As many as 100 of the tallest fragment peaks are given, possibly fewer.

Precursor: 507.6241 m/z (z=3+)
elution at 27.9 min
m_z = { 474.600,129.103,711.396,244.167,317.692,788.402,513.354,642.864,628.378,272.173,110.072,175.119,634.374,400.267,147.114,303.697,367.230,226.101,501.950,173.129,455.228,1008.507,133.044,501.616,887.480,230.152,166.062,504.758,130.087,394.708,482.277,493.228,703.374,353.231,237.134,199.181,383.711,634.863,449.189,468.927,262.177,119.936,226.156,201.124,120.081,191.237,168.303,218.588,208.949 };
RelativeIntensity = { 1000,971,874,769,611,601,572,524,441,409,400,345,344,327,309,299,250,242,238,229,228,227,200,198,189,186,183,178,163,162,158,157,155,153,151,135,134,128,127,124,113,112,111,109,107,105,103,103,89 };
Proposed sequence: VHRLQVC(cam)DIKPR, 99%
Modifications: carbamidomethylation on C7
Elemental formula: C65H113N23O17S
Theoretical neutral mass: 1519.8406 Da
Error: +6.5 ppm
Share of listed intensity explained: 59%
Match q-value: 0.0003
Protein match: Titin (TTN, A0ABM5EUM0)
Precursor neutral mass: 1519.850 Da
Stretches of unproven order: R3-Q5
Assignments: Imm-H = 110.072 | Imm-C(cam) = 133.044 | y1 = 175.119 | int. KP = 226.156 | b2 = 237.134 | y2 = 272.173 | b5^2 = 317.692 | b6^2 = 367.230 | y6^2 = 394.708 | y3 = 400.267 | y11^3 = 474.600 | prec-H2O^3 = 501.616 | prec-NH3^3 = 501.950 | b8^2 = 504.758 | y4 = 513.354 | y5 = 628.378 | b5 = 634.374 | y10^2 = 642.864 | y11^2 = 711.396 | y6 = 788.402 | y7 = 887.480 | b8 = 1008.507

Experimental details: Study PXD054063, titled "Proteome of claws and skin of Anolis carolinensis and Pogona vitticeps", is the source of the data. The study's record names Anolis carolinensis and Pogona vitticeps. The study tests whether genes linked to claws (hair keratin homologs and epidermal differentiation complex genes EDYM1 and EDCCs) are expressed as proteins in lizard claws. Claws or claw-bearing toes and skin of the green anole and bearded dragon were compared by shotgun proteomics. Protein digestion was performed with trypsin. These are HCD spectra acquired on Orbitrap Exploris 480.